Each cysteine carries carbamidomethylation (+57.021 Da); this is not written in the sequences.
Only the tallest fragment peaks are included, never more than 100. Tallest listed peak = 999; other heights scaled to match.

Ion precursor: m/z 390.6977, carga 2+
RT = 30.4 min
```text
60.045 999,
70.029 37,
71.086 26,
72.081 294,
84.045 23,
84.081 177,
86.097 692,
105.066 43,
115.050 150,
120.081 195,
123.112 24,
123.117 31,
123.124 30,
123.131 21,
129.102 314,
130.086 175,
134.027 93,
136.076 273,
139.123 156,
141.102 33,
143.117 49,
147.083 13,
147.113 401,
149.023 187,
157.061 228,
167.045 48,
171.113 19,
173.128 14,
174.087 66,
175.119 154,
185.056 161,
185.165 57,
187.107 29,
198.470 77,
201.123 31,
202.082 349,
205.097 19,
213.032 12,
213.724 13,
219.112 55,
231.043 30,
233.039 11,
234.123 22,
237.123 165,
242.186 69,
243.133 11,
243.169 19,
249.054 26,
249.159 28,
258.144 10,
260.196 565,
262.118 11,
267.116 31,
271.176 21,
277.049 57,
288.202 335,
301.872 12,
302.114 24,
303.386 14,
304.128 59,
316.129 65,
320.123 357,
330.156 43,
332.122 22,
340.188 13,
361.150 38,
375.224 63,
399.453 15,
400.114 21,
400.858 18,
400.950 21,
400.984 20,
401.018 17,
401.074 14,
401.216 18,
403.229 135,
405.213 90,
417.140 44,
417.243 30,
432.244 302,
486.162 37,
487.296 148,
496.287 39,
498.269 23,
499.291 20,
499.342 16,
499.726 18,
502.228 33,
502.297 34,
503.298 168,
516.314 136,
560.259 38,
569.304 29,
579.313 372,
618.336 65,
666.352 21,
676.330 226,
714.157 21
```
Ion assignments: y1 +K 147.113, y2 +L 260.196, y3 +D 375.224, y4 +G 432.244, y5 +F 579.313, b2 +SN 202.082, y1-H2O 129.102, y1-NH3 130.086, y2-H2O 242.186, y2-NH3 243.169, y6-NH3 676.330, b2-NH3 185.056, b3-NH3 332.122, a1 60.045, a2 174.087, int FG 205.097, int NF-CO 234.123, int NF 262.118, int FGD 320.123, K-NH3 immonium 84.081, L/I immonium 86.097, F immonium 120.081
Proposed peptide: SNFGDLK
Probability correct: 0.99
Molecular formula: C34H53N9O12 | Theoretical neutral mass: 779.3814 Da | Precursor mass error: -0.7 ppm | Share of listed intensity explained: 55% | Bonds covered: 5 of 6 | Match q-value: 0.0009 | Precursor neutral mass: 779.381 Da

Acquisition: The sample was obtained from Schistosoma mansoni. Proteolysis was carried out with trypsin. For these measurements the instrument was Q Exactive HF.